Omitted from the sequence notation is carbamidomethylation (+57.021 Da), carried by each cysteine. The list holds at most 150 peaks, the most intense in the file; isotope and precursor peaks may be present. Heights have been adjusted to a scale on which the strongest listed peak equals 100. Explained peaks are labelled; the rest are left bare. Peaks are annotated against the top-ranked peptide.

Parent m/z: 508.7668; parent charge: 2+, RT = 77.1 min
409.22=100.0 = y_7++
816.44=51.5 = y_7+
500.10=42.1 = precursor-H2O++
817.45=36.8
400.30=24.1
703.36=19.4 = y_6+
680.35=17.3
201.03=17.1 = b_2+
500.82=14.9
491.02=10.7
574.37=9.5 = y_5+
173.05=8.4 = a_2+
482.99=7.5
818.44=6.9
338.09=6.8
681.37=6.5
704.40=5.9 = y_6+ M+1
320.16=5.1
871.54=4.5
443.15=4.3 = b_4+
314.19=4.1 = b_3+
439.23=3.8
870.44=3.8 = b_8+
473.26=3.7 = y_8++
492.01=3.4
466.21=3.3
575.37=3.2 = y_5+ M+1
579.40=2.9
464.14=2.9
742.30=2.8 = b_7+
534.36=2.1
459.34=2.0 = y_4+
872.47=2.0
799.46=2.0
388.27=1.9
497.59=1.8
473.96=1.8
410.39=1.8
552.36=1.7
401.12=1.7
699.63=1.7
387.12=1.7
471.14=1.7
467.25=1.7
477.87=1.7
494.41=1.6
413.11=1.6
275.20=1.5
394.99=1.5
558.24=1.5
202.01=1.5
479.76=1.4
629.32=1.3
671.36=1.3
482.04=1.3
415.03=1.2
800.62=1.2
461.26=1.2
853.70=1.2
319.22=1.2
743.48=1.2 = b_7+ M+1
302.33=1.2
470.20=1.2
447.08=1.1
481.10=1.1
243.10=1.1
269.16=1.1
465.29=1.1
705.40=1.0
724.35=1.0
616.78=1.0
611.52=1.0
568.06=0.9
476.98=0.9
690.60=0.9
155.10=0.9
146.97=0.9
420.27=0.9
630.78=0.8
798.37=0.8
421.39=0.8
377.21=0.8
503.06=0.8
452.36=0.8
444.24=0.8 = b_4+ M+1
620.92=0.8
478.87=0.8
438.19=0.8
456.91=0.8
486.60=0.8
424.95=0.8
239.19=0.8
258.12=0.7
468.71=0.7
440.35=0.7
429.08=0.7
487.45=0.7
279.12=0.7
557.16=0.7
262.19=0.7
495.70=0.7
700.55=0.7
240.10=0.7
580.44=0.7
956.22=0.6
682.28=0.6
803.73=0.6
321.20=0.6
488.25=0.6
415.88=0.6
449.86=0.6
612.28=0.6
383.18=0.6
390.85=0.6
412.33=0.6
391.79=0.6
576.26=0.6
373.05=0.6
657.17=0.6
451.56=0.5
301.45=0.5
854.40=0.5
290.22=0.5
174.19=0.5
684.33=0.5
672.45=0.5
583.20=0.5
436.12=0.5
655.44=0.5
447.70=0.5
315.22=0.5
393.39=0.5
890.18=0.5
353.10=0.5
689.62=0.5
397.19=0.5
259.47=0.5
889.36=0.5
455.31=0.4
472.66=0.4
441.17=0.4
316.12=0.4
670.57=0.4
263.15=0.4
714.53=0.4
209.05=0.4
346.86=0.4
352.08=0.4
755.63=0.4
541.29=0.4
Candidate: AELEDALQK
Confidence: confident
Molecular formula: C43H73N11O17; Error: +0.4 ppm; Share of listed intensity explained: 52%; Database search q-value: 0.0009; Specificity: one end was not made by the enzyme; Order taken from the database: A6-L7

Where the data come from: The sample analysed here came from Sus scrofa domesticus. Recorded for this sample: material: decellularized breast fatty tissue extracellular matrix. The peptides result from digestion with trypsin. Note that the instrument was LTQ Orbitrap Elite. Fragments were measured at unit resolution, so match them within 0.5 m/z.